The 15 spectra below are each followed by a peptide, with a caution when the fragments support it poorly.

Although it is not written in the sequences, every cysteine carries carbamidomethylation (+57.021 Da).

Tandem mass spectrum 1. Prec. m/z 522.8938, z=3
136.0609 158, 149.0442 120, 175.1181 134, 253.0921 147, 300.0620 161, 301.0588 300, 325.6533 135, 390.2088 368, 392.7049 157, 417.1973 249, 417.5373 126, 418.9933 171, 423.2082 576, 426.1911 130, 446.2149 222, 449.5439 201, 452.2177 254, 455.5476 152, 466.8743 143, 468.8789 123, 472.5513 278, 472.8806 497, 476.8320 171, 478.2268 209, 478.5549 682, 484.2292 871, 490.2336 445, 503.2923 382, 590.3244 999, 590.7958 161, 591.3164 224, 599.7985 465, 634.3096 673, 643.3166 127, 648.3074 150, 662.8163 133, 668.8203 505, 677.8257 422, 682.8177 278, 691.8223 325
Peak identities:
y1 +R 175.1181
y3 +NT 390.2088
y4 +I 503.2923
y5 +S 590.3244
y7^2+ +GH 392.7049
y10^2+ +ERE 599.7985
y10-H2O^2+ 590.7958
y11-H3PO4^2+ 634.3096
y12-H3PO4^2+ 677.8257
parent-H3PO4^3+ 490.2336
HSIN internal 452.2177
Assignment: NSS[Phospho]EREGHSINTR
Confidence: 70%
Alternative assignments: NS[Phospho]SEREGHSINTR [25%]
Positional isomers that this scan does not fully resolve.

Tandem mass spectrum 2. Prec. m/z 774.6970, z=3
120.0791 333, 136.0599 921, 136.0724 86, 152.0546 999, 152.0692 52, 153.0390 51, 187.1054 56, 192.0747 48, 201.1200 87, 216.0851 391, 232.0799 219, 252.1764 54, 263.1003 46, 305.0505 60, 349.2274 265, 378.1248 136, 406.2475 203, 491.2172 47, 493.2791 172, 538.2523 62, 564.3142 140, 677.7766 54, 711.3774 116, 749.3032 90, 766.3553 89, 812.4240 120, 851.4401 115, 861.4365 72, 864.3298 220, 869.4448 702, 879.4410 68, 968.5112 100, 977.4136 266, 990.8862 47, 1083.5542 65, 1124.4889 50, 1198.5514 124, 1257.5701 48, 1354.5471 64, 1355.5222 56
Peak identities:
y2 +PK[Label:13C(6)15N(2)] 252.1764
y3 +P 349.2274
y4 +G 406.2475
y5 +S 493.2791
y6 +A 564.3142
y7 +F 711.3774
y8 +T 812.4240
y9 +G 869.4448
y10 +V 968.5112
y11 +D 1083.5542
y12 +D 1198.5514
b6 749.3032
b7 +D 864.3298
b8 +L 977.4136
b9 +F 1124.4889
b11 +DD 1354.5471
b11^2+ 677.7766
y9-H2O 851.4401
b5-H3PO4 538.2523
b7-H3PO4 766.3553
b8-H3PO4 879.4410
FD internal 263.1003
FDD internal 378.1248
imm F 120.0791
Assignment: SSR[Label:13C(6)15N(4)]S[Phospho]QLDLFDDVGTFASGPPK[Label:13C(6)15N(2)]
Confidence: 40%
Alternative assignments: SS[Phospho]R[Label:13C(6)15N(4)]SQLDLFDDVGTFASGPPK[Label:13C(6)15N(2)] [35%]; S[Phospho]SR[Label:13C(6)15N(4)]SQLDLFDDVGTFASGPPK[Label:13C(6)15N(2)] [25%]
Positional isomers that this scan does not fully resolve.

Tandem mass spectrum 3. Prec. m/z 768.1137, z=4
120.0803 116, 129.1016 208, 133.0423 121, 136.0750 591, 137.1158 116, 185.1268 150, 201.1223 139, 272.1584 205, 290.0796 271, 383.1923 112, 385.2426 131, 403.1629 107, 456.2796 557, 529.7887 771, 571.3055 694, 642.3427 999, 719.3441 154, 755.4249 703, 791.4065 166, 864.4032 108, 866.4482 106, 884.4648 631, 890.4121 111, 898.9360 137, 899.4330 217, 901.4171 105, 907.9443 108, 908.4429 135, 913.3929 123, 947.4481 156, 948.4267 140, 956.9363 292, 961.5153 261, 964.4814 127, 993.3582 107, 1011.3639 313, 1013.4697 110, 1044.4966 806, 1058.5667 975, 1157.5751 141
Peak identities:
y1 +R[Label:13C(6)15N(4)] 185.1268
y2 +S 272.1584
y3 +L 385.2426
y4 +A 456.2796
y5 +D 571.3055
y6 +A 642.3427
y7 +L 755.4249
y8 +E 884.4648
y9 +C 1044.4966
y10 +I 1157.5751
b2 +LS 201.1223
b18^2+ 956.9363
b19^2+ +I 1013.4697
y8-H2O 866.4482
b9-H3PO4 964.4814
b18-H3PO4^2+ 907.9443
b18-NH3^2+ 948.4267
CE internal 290.0796
ICE internal 403.1629
imm C(cam) 133.0423
b18-H3PO4^2+ iso1 908.4429
Assignment: LSS[Phospho]SK[Label:13C(6)15N(2)]ENLDASK[Label:13C(6)15N(2)]ENGAGQICELADALSR[Label:13C(6)15N(4)]
Confidence: 35%
Alternative assignments: LSSS[Phospho]K[Label:13C(6)15N(2)]ENLDASK[Label:13C(6)15N(2)]ENGAGQICELADALSR[Label:13C(6)15N(4)] [35%]; LSSSK[Label:13C(6)15N(2)]ENLDAS[Phospho]K[Label:13C(6)15N(2)]ENGAGQICELADALSR[Label:13C(6)15N(4)] [20%]
Positional isomers that this scan does not fully resolve.

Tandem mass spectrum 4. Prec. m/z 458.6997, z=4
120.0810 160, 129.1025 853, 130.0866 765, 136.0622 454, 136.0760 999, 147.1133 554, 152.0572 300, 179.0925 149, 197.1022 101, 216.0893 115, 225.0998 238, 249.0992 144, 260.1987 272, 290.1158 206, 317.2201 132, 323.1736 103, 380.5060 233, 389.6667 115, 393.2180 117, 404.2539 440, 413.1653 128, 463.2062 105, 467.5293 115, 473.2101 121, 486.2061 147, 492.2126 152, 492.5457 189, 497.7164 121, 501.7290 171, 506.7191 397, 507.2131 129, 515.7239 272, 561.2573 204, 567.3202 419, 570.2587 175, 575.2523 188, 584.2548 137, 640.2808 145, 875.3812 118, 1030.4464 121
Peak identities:
y1 +K 147.1133
y2 +L 260.1987
y3 +G 317.2201
y4 +S 404.2539
y5 +Y 567.3202
b2 +HS 225.0998
b6 640.2808
y1-H2O 129.1025
y1-NH3 130.0866
b10-H3PO4 1030.4464
b10-H3PO4^2+ 515.7239
b11-H3PO4^2+ 584.2548
a2 197.1022
imm F 120.0810
imm Y 136.0760
Assignment: HSGSDRSS[Phospho]FSHYSGLK
Confidence: 40%
Alternative assignments: HSGSDRS[Phospho]SFSHYSGLK [25%]; HSGSDRSSFS[Phospho]HYSGLK [15%]; HSGS[Phospho]DRSSFSHYSGLK [15%]
Positional isomers that this scan does not fully resolve.

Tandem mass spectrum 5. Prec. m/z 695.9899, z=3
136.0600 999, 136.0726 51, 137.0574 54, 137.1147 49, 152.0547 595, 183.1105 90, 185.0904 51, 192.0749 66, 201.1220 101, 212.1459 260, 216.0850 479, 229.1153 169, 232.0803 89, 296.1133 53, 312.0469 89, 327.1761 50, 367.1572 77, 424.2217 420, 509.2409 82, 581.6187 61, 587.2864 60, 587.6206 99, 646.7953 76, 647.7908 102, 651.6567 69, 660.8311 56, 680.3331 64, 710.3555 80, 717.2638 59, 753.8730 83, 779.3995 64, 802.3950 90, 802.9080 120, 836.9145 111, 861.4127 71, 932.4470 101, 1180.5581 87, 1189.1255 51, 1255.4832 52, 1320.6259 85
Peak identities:
y2 +GK[Label:13C(6)15N(2)] 212.1459
y3 +D 327.1761
y4 +P 424.2217
y8 861.4127
y9 +A 932.4470
y13 1320.6259
y13^2+ 660.8311
y14^2+ +V 710.3555
y15^2+ +S 753.8730
y16^2+ +P 802.3950
b2 +LD 229.1153
y1-H2O 137.1147
y17-H3PO4^2+ 836.9145
a2 201.1220
y16^2+ iso1 802.9080
Assignment: LDSS[Phospho]PSVSSTLAAK[Label:13C(6)15N(2)]DDPDGK[Label:13C(6)15N(2)]
Confidence: 90%
Alternative assignments: LDS[Phospho]SPSVSSTLAAK[Label:13C(6)15N(2)]DDPDGK[Label:13C(6)15N(2)] [10%]
Positional isomers that this scan does not fully resolve.

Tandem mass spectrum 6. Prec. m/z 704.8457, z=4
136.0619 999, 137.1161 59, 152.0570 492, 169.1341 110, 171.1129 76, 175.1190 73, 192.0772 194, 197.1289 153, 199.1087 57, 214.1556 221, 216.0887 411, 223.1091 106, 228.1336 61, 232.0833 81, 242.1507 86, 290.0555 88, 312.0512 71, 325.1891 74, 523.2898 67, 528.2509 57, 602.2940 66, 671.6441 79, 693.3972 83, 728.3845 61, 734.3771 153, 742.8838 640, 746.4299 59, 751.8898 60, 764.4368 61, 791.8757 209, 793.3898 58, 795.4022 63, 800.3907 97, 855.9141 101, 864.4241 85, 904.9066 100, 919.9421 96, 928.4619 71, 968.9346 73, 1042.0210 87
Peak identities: none
Assignment: not identified

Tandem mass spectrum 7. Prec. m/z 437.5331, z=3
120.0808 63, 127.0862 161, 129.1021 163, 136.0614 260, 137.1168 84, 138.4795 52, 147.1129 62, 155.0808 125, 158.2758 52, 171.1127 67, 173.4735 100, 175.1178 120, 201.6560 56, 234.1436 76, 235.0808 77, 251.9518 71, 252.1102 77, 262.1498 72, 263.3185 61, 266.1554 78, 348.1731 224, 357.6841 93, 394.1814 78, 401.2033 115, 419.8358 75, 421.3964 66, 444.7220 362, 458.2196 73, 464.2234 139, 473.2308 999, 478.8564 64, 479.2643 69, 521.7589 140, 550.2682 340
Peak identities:
y1 +R 175.1178
y4^2+ +ARE 266.1554
b2 +LG 171.1127
y7-H3PO4^2+ 357.6841
y8-H3PO4^2+ 401.2033
y9-H3PO4^2+ 444.7220
y10-H3PO4^2+ 473.2308
y11-H3PO4^2+ 521.7589
y12-H3PO4^2+ 550.2682
GP-CO internal 127.0862
GP internal 155.0808
Assignment: LGPGSSGGS[Phospho]ARER
Confidence: 70%
Alternative assignments: LGPGSS[Phospho]GGSARER [25%]
Positional isomers that this scan does not fully resolve.

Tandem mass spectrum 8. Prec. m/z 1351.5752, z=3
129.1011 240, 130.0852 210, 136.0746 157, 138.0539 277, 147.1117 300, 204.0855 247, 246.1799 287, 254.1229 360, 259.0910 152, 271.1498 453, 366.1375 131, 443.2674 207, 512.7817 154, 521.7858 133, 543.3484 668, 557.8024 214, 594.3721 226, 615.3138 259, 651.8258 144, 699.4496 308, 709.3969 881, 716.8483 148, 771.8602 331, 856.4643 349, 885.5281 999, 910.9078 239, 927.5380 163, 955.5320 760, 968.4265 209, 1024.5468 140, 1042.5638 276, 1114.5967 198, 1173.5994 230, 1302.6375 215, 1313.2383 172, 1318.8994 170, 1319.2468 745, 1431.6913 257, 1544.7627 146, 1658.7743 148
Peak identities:
y1 +K 147.1117
y2 +V 246.1799
y5 +PTV 543.3484
y6 +R 699.4496
y7 +W 885.5281
y7^2+ 443.2674
y9 +ND 1114.5967
y9^2+ 557.8024
y10^2+ +D 615.3138
b2 +NR 271.1498
b5 +PLL 594.3721
b6 +D 709.3969
b7 +F 856.4643
b8 +V 955.5320
b9 +S 1042.5638
b9^2+ 521.7858
b10 +M 1173.5994
b11 +E 1302.6375
b11^2+ 651.8258
b12 +E 1431.6913
b13 +L 1544.7627
y1-H2O 129.1011
y1-NH3 130.0852
y13-H3PO4^2+ 771.8602
y15-H3PO4^2+ 910.9078
y16-H3PO4^2+ 968.4265
b2-NH3 254.1229
b9-H2O 1024.5468
b9-H2O^2+ 512.7817
a8 927.5380
EE internal 259.0910
Assignment: NRPLLDFVSMEELNDMDDYDS[Phospho]EDDNDWRPTVVK
Confidence: 99%

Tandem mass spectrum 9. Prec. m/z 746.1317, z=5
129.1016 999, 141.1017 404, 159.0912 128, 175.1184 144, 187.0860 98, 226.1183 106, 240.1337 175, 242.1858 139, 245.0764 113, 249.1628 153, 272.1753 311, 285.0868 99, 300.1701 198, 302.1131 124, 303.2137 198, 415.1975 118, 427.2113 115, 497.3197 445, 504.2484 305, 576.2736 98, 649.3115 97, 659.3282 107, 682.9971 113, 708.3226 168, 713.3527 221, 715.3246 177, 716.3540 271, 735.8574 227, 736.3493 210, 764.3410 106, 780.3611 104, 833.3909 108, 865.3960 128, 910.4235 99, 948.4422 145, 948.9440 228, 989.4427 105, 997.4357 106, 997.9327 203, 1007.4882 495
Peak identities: none
Assignment: unidentified

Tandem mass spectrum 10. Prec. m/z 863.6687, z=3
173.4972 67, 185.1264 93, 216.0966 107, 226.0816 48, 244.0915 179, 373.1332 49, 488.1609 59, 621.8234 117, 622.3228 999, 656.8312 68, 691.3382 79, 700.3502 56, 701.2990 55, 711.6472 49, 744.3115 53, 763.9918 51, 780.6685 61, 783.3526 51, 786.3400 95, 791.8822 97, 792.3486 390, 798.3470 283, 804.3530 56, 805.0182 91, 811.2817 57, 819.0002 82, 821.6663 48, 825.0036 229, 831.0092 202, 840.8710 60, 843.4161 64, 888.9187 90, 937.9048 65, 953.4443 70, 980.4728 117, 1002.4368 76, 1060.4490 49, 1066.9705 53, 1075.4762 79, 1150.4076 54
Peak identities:
y1 +R[Label:13C(6)15N(4)] 185.1264
y8 843.4161
y9 +H 980.4728
y11^2+ +PR[Label:13C(6)15N(4)] 622.3228
b2 +NE 244.0915
b3 +E 373.1332
b4 +D 488.1609
b7 +EGH 811.2817
y12-H3PO4^2+ 656.8312
y13-H3PO4^2+ 700.3502
y15-H3PO4^2+ 840.8710
y17-H3PO4^2+ 937.9048
y18-H3PO4^2+ 1002.4368
b2-H2O 226.0816
a2 216.0966
parent-H3PO4^3+ 831.0092
Assignment: NEEDEGHS[Phospho]NSS[Phospho]PR[Label:13C(6)15N(4)]HSEAATAQR[Label:13C(6)15N(4)]
Confidence: 85%
Alternative assignments: NEEDEGHSNS[Phospho]S[Phospho]PR[Label:13C(6)15N(4)]HSEAATAQR[Label:13C(6)15N(4)] [10%]
Positional isomers that this scan does not fully resolve.

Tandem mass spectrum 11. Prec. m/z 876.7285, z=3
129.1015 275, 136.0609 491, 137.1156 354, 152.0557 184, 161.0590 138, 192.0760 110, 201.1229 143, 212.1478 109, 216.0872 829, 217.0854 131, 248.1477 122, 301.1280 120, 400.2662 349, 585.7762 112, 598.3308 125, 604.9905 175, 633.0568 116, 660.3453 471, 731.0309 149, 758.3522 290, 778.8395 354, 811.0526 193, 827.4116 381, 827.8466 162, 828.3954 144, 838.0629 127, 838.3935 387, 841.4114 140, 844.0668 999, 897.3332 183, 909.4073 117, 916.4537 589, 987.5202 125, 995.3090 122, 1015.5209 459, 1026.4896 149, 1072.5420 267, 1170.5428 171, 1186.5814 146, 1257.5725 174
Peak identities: none
Assignment: no reliable match

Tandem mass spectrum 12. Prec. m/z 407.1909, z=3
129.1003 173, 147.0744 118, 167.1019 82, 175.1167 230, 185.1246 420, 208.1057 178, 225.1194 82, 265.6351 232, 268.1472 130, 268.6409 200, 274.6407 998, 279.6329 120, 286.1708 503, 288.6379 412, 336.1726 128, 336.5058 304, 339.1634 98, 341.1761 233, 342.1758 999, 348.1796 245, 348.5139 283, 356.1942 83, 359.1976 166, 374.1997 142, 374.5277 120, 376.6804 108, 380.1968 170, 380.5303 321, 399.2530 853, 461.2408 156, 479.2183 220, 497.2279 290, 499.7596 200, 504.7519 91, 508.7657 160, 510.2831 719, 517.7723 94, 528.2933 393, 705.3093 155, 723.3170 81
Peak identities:
y1 +R[Label:13C(6)15N(4)] 185.1246
y2 +T 286.1708
y3 +L 399.2530
y4 +E 528.2933
b3 +SSR[Label:13C(6)15N(4)] 341.1761
y4-H2O 510.2831
y9-H3PO4^2+ 517.7723
b5-H3PO4 497.2279
b7-H3PO4 723.3170
a2 147.0744
parent-H3PO4^3+ 374.5277
Assignment: SSR[Label:13C(6)15N(4)]SS[Phospho]PELTR[Label:13C(6)15N(4)]
Confidence: 65%
Alternative assignments: SSR[Label:13C(6)15N(4)]S[Phospho]SPELTR[Label:13C(6)15N(4)] [30%]
Positional isomers that this scan does not fully resolve.

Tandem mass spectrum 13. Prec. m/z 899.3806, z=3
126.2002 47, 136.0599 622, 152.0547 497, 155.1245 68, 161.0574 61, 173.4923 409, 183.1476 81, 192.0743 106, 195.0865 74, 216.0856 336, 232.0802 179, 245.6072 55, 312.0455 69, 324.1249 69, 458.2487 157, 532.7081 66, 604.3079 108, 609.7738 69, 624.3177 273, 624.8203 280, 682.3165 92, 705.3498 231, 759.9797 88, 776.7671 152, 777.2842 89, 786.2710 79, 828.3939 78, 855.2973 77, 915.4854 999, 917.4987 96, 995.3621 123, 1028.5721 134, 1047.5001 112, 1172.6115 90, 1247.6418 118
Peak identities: none
Assignment: none found

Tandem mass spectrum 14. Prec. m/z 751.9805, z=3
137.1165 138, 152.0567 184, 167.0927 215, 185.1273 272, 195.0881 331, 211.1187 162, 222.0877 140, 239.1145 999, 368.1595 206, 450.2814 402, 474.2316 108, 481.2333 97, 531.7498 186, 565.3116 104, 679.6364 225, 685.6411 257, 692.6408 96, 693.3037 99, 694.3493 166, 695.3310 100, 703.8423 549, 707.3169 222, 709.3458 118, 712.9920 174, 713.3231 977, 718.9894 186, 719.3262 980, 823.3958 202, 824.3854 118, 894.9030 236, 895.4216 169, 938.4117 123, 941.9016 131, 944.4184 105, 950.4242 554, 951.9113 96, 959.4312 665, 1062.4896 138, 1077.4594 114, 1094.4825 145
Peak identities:
y1 +R[Label:13C(6)15N(4)] 185.1273
y3 +K[Label:13C(6)15N(2)]E 450.2814
y4 +D 565.3116
y5 +E 694.3493
y6 +E 823.3958
y7 +D 938.4117
b2 +TH 239.1145
b3 +E 368.1595
b4 +L 481.2333
b8^2+ 474.2316
b9 +D 1062.4896
b9^2+ 531.7498
y9-H3PO4 1094.4825
y15-H3PO4^2+ 894.9030
y16-H3PO4^2+ 959.4312
a2 211.1187
parent-H3PO4^3+ 719.3262
y6 iso1 824.3854
Assignment: THELR[Label:13C(6)15N(4)]QGDDSS[Phospho]DEEDK[Label:13C(6)15N(2)]ER[Label:13C(6)15N(4)]
Confidence: 75%
Alternative assignments: THELR[Label:13C(6)15N(4)]QGDDS[Phospho]SDEEDK[Label:13C(6)15N(2)]ER[Label:13C(6)15N(4)] [25%]
Positional isomers that this scan does not fully resolve.

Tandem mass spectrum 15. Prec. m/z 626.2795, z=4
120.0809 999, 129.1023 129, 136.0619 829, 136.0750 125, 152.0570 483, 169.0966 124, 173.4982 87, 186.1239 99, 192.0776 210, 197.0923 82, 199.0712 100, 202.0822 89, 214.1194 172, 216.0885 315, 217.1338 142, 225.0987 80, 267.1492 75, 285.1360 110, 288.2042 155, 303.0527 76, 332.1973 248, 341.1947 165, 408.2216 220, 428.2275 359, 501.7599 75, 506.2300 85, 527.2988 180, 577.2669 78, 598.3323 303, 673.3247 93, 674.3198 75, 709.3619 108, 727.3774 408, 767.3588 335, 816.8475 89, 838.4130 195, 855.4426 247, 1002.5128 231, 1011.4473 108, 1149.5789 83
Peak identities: none
Assignment: no peptide assigned

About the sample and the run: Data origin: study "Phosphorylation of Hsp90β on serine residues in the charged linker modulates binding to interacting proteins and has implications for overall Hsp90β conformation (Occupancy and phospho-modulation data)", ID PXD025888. The biological material was derived from Homo sapiens. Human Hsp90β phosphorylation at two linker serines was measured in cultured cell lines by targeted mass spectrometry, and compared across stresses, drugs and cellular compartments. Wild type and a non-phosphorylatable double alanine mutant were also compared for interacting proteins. The spectra were recorded on Orbitrap Fusion.